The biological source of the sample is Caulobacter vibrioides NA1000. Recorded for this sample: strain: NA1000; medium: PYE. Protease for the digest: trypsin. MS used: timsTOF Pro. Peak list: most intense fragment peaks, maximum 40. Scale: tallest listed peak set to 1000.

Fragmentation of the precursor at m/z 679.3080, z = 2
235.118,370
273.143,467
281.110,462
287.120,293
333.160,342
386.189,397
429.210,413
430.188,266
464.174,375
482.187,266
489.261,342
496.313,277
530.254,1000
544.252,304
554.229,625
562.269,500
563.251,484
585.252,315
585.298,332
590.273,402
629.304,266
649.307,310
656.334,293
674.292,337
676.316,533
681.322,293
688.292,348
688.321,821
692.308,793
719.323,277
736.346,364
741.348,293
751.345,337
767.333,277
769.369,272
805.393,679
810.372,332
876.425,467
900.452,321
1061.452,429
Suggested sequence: MATVASMLANSFD
Confidence: favoured, 80%
Annotated peaks: 281.110: y2, 464.174: y4-H2O, 482.187: y4, 674.292: b7-H2O, 692.308: b7, 805.393: b8, 876.425: b9